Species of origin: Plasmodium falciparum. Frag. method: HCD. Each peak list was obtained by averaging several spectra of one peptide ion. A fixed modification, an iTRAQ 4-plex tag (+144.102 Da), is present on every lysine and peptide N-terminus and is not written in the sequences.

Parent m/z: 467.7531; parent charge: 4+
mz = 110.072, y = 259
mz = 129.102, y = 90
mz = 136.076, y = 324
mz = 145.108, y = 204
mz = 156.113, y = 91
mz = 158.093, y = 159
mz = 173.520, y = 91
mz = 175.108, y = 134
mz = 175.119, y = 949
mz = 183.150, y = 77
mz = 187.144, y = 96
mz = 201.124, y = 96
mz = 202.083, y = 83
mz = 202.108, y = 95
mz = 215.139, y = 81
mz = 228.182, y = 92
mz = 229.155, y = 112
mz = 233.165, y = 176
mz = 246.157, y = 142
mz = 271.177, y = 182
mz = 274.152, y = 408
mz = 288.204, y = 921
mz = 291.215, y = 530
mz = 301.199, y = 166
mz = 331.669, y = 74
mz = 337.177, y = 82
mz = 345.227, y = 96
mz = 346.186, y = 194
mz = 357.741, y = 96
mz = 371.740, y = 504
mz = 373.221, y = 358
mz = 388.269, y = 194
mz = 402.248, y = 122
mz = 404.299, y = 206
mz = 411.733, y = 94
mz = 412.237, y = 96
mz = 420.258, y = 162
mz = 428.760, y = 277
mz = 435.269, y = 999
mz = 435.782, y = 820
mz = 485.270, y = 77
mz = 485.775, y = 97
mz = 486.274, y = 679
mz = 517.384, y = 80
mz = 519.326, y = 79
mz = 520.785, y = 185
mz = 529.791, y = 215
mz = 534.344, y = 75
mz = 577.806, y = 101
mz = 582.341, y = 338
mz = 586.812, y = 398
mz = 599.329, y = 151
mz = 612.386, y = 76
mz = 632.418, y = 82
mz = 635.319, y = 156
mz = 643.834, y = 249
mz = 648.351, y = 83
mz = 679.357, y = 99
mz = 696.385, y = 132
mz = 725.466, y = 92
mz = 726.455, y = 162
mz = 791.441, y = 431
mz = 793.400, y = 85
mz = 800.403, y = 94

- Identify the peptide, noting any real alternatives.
  EVPKNDSNNFFLR - 99%

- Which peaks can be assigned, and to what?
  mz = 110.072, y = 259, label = unassigned
mz = 129.102, y = 90, label = unassigned
mz = 136.076, y = 324, label = unassigned
mz = 145.108, y = 204, label = whole tag
mz = 156.113, y = 91, label = unassigned
mz = 158.093, y = 159, label = y1-NH3
mz = 173.520, y = 91, label = unassigned
mz = 175.108, y = 134, label = unassigned
mz = 175.119, y = 949, label = y1
mz = 183.150, y = 77, label = unassigned
mz = 187.144, y = 96, label = unassigned
mz = 201.124, y = 96, label = unassigned
mz = 202.083, y = 83, label = internal SN
mz = 202.108, y = 95, label = unassigned
mz = 215.139, y = 81, label = unassigned
mz = 228.182, y = 92, label = unassigned
mz = 229.155, y = 112, label = unassigned
mz = 233.165, y = 176, label = unassigned
mz = 246.157, y = 142, label = a1
mz = 271.177, y = 182, label = y2-NH3
mz = 274.152, y = 408, label = b1
mz = 288.204, y = 921, label = y2
mz = 291.215, y = 530, label = unassigned
mz = 301.199, y = 166, label = unassigned
mz = 331.669, y = 74, label = unassigned
mz = 337.177, y = 82, label = unassigned
mz = 345.227, y = 96, label = a2
mz = 346.186, y = 194, label = unassigned
mz = 357.741, y = 96, label = unassigned
mz = 371.740, y = 504, label = b4++
mz = 373.221, y = 358, label = b2
mz = 388.269, y = 194, label = unassigned
mz = 402.248, y = 122, label = unassigned
mz = 404.299, y = 206, label = unassigned
mz = 411.733, y = 94, label = unassigned
mz = 412.237, y = 96, label = unassigned
mz = 420.258, y = 162, label = unassigned
mz = 428.760, y = 277, label = b5++
mz = 435.269, y = 999, label = y3
mz = 435.782, y = 820, label = unassigned
mz = 485.270, y = 77, label = unassigned
mz = 485.775, y = 97, label = unassigned
mz = 486.274, y = 679, label = b6++
mz = 517.384, y = 80, label = unassigned
mz = 519.326, y = 79, label = unassigned
mz = 520.785, y = 185, label = b7-H2O++
mz = 529.791, y = 215, label = b7++
mz = 534.344, y = 75, label = unassigned
mz = 577.806, y = 101, label = b8-H2O++
mz = 582.341, y = 338, label = y4
mz = 586.812, y = 398, label = b8++
mz = 599.329, y = 151, label = internal PKND
mz = 612.386, y = 76, label = unassigned
mz = 632.418, y = 82, label = unassigned
mz = 635.319, y = 156, label = b9-NH3++
mz = 643.834, y = 249, label = b9++
mz = 648.351, y = 83, label = unassigned
mz = 679.357, y = 99, label = y5-NH3
mz = 696.385, y = 132, label = y5
mz = 725.466, y = 92, label = unassigned
mz = 726.455, y = 162, label = unassigned
mz = 791.441, y = 431, label = unassigned
mz = 793.400, y = 85, label = y6-NH3
mz = 800.403, y = 94, label = internal PKNDSN

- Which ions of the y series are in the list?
  y1, y2, y3, y4 and y5.

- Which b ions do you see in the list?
  b1, b2, b4, b5, b6, b7, b8 and b9.

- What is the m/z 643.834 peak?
  mz=643.834; ion=b9++; description=the first 9 residues (EVPKNDSNN), charge 2+